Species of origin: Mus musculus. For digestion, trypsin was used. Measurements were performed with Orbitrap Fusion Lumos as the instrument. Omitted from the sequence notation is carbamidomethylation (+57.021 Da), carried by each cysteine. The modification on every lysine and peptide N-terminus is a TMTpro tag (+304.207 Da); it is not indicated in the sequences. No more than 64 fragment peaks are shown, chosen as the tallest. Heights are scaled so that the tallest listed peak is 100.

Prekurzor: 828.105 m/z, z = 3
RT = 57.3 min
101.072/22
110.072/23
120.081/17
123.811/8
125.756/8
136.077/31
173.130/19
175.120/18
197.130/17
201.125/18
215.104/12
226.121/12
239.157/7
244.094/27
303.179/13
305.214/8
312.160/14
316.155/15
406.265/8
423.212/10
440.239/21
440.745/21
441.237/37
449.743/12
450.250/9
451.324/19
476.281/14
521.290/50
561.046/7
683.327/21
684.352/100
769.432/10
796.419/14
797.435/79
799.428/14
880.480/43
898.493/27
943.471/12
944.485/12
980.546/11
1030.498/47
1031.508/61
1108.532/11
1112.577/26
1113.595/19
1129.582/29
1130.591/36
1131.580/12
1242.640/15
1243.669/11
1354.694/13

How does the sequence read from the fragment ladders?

With a charge of 3+, the precursor at m/z 828.105 amounts to 2481.293 Da as a neutral molecule.

Take water plus a proton (19.018) as the start and read the y series from the C-terminus:
y1 175.120: +156.102 = R
y2 303.179: +128.059 = Q
y3 440.239: +137.060 = H
y5 683.327: +243.088 = a gap, perhaps D + Q, or E + N, or G + W
y6 796.419: +113.092 = L/I
y7 943.471: +147.052 = F
y8 1030.498: +87.027 = S
y9 1129.582: +99.084 = V
Subtract the last y ion from the whole peptide (MH+): 1352.72 = a gap (residues unknown)

Beginning at a proton (1.007), read the b ions from the N-terminus:
b1 406.265: +405.258 = T with the terminal +304.21
b2 521.290: +115.025 = D
b3 684.352: +163.062 = Y
b4 797.435: +113.083 = L/I
b5 898.493: +101.058 = T
b7 1112.577: +214.084 = a gap, perhaps D + V

Across the two ladders, b 1112.577 to the complement of y 1129.582: 241.15 = a gap, perhaps L/I + Q

So far the sequence reads TDYLT{214.084}{241.15}VSFL{243.088}HQR, with masses in place of the unread parts. L stands for leucine or isoleucine, which have the same mass.

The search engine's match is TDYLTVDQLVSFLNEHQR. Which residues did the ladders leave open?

- VD: calculated 214.095, observed 214.084
- QL: calculated 241.143, observed 241.15
- NE: calculated 243.086, observed 243.088
Its calculated mass is 2481.282 Da, and the precursor gives 2481.293.

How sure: 0.99
Annotation: Imm-Q (101.072); Imm-H (110.072); Imm-F (120.081); Imm-Y (136.077); internal TV-CO (173.130); y1 (175.120); internal TV (201.125); internal VD (215.104); internal DQ (244.094); y2 (303.179); tag ion (305.214); b1 (406.265); y3-NH3 (423.212); y3 (440.239); b2 (521.290); y5 (683.327); b3 (684.352); y6 (796.419); b4 (797.435); b5-H2O (880.480); b5 (898.493); y7 (943.471); y8 (1030.498); y8 13C (1031.508); b7 (1112.577); y9 (1129.582); y9 13C (1130.591); y10 (1242.640)